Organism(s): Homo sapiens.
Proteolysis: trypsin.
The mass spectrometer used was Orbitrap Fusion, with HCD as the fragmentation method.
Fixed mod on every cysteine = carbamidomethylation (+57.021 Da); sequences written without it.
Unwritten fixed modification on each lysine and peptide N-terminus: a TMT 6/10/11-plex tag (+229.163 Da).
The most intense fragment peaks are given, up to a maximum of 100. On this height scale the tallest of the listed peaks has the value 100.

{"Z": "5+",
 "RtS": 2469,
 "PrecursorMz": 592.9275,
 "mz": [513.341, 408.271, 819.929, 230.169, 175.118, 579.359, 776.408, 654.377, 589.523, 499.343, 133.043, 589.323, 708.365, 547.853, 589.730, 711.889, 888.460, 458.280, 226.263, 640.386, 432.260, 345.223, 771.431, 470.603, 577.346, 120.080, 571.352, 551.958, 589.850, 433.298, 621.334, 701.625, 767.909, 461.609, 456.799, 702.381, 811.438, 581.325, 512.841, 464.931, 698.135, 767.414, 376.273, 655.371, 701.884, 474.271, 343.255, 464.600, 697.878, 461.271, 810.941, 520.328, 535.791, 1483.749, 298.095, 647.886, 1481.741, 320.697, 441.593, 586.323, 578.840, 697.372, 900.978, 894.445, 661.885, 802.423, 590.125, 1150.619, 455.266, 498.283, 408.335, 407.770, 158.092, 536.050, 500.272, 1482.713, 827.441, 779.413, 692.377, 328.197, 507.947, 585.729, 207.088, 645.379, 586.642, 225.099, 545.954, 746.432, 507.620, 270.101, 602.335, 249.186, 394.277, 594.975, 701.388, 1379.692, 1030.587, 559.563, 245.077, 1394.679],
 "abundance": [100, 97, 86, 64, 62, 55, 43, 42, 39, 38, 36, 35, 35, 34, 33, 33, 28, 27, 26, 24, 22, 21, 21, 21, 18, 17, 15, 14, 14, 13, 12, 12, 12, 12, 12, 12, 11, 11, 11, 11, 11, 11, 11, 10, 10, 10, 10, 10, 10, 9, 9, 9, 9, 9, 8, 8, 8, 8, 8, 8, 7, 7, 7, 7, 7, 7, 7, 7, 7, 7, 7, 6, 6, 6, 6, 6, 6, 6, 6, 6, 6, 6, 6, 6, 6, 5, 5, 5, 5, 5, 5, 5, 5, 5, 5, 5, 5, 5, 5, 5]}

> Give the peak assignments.
120.080 [immonium F], 133.043 [immonium C(cam)], 158.092 [y1-NH3], 175.118 [y1], 207.088 [HS-H2O internal], 225.099 [HS internal], 230.169 [tag ion], 245.077 [ED internal], 270.101 [CH-CO internal], 298.095 [CH internal], 328.197 [y3-NH3], 343.255 [b1], 345.223 [y3], 408.271 [b3^2], 441.593 [b7^3], 456.799 [b4^2], 458.280 [b2], 470.603 [b8^3], 474.271 [y4], 513.341 [b5^2], 551.958 [b10^3], 589.323 [prec-H2O^5], 589.523 [prec-NH3^5], 589.850 [y8^2], 594.975 [b11^3], 602.335 [DEK internal], 621.334 [y5], 645.379 [y9-H2O^2], 654.377 [y9^2], 661.885 [b7^2], 708.365 [y6], 711.889 [y10^2], 767.414 [y11-H2O^2], 767.909 [y11-NH3^2], 776.408 [y11^2], 819.929 [y12^2], 827.441 [b10^2], 888.460 [y13^2]

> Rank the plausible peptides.
IDKPLCHSEDEKLSFEAVR
ID confidence: 99%

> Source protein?
Stromal interaction molecule 1 (STIM1, Q13586), residues 51 to 69.